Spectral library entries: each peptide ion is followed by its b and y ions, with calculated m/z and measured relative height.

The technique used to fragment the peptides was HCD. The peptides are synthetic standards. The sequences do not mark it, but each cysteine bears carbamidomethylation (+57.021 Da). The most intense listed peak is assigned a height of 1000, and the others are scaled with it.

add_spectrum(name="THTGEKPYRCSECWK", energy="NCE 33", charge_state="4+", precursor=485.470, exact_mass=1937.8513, moz=[147.113,239.114,333.192,340.162,397.183,429.187,471.885,493.223,513.218,526.226,533.906,567.589,594.750,613.275,622.265,643.276,654.321,707.324,709.297,723.825,771.845,800.356,803.840,850.880], intensity=[120,450,70,60,50,250,20,70,30,100,40,220,200,50,20,1000,20,50,20,20,20,30,10,10], annotation=["y1","b2","y2","b3","b4","y9+++","y10+++","y3","y7++","b5","y12+++","y13+++","y8++","y14+++","y4","y9++","b6","y10++","y5","b12++","y11++","y12++","b13++","y13++"])

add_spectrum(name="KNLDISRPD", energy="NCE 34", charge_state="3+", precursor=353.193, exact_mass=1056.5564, moz=[134.045,231.098,243.145,356.229,387.199,408.217,471.256,474.231,587.315,702.342], intensity=[30,360,70,130,120,40,370,1000,110,10], annotation=["y1","y2","b2","b3","y3","y7++","b4","y4","y5","y6"])

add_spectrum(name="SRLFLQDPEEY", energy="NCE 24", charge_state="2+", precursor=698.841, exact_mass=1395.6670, moz=[182.081,244.140,311.124,357.224,430.735,440.166,479.261,504.293,537.219,543.783,608.304,617.377,652.246,745.436,780.305,860.462,893.389,957.515,1086.558,1153.541,1215.600], intensity=[380,60,150,60,70,20,110,190,530,190,460,280,220,610,50,1000,40,40,490,10,270], annotation=["y1","b2","y2","b3","b7++","y3","b8++","b4","y4","b9++","b10++","b5","y5","b6","y6","b7","y7","b8","b9","y9","b10"])

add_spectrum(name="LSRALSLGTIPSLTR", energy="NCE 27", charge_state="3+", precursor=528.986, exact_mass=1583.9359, moz=[287.171,343.713,389.251,450.269,476.283,506.811,541.346,573.336,628.378,686.420,741.462,787.467,798.483,844.489,899.531,1012.615], intensity=[280,10,20,40,60,10,20,1000,30,30,40,20,40,30,220,90], annotation=["y5++","y6++","y3","b9++","y4","b10++","b5","y5","b6","y6","b7","y7","b8","y8","b9","b10"])

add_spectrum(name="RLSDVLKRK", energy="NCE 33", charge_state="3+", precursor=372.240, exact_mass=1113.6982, moz=[147.113,270.192,272.700,303.214,322.234,357.224,431.309,472.251,544.393,571.320,643.461,684.404], intensity=[10,50,60,220,70,60,370,1000,300,170,20,10], annotation=["y1","b2","y4++","y2","y5++","b3","y3","b4","y4","b5","y5","b6"])

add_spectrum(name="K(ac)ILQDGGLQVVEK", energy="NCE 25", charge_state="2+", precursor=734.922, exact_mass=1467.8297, moz=[147.113,276.155,284.197,375.224,397.281,474.292,525.340,536.785,593.327,602.351,640.366,697.388,715.435,772.456,829.478,867.493,944.505,995.552,1072.563,1094.620,1185.647,1193.689,1298.731,1322.731], intensity=[60,130,680,170,320,80,160,20,150,60,90,30,20,60,200,20,610,50,460,80,1000,70,60,40], annotation=["y1","y2","b2","y3","b3","y4","b4","y10++","y11++","y5","b5","b6","y6","y7","y8","b8","y9","b9","y10","b10","y11","b11","y12","b12"])

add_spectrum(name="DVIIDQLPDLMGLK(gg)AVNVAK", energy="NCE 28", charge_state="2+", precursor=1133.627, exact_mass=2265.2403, moz=[215.103,218.150,317.218,328.187,431.261,441.271,530.330,556.298,601.367,684.356,735.411,791.953,797.440,843.505,855.982,913.496,956.589,970.038,1013.610,1026.580,1122.604,1144.651,1253.645,1257.735,1372.762,1469.814,1582.899,1710.957,1825.984], intensity=[120,40,40,330,90,170,30,90,80,300,80,20,340,60,30,60,20,70,180,30,40,90,50,60,30,1000,100,20,40], annotation=["b2","y2","y3","b3","y4","b4","y5","b5","y6","b6","y13++","y14++","b7","y7","y15++","y16++","y8","y17++","y9","y18++","b10","y10","b11","y11","y12","y13","y14","y15","y16"])

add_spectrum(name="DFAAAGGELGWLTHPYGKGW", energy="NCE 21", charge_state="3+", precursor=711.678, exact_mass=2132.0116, moz=[205.097,263.103,334.140,405.177,422.709,473.233,476.214,529.775,533.235,651.325,707.351,707.867,772.388,800.899,829.410,832.384,864.928,900.447,935.965,936.457], intensity=[90,180,250,200,20,30,290,20,40,110,60,70,50,210,1000,30,740,450,300,350], annotation=["y1","b2","b3","b4","y7++","y8++","b5","y9++","b6","y11++","y6","y12++","y13++","y14++","y15++","b9","y16++","y17++","y18++","b18++"])

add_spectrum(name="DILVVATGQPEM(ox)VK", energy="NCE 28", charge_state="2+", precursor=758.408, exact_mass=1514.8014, moz=[147.113,229.118,246.181,342.202,393.217,441.271,488.742,538.276,540.339,587.810,611.376,619.312,712.424,747.371,804.392,897.504,905.440,976.477,1075.545,1174.614,1287.698], intensity=[40,430,40,1000,40,630,20,30,180,20,90,430,50,40,280,10,270,440,430,90,10], annotation=["y1","b2","y2","b3","y3","b4","y9++","y10++","b5","y11++","b6","y5","b7","y6","y7","b9","y8","y9","y10","y11","y12"])

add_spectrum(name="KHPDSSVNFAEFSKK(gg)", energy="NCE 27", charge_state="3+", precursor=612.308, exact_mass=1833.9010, moz=[261.156,266.161,312.179,376.190,389.251,412.219,433.212,476.283,485.753,506.746,542.265,542.775,606.786,623.351,652.305,680.320,723.836,751.373,752.394,785.381,823.431,865.416,970.499,1012.485,1083.522,1084.542], intensity=[180,190,70,60,120,70,340,290,50,570,420,150,220,640,100,60,40,220,1000,330,750,480,180,170,80,180], annotation=["y1","b2","y4++","b7++","y2","y6++","b8++","y3","y7++","b9++","b10++","y8++","b11++","y4","b6","b12++","b13++","b7","y5","y13++","y6","b8","y7","b9","b10","y8"])

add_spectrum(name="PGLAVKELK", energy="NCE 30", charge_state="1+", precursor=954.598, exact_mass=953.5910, moz=[155.081,260.197,268.166,339.203,389.239,438.271,517.334,566.366,616.403,687.440,695.409,800.524,808.493,857.545], intensity=[40,90,350,1000,70,640,470,360,200,60,540,50,720,80], annotation=["b2","y2","b3","b4","y3","b5","y4","b6","y5","y6","b7","y7","b8","y8"])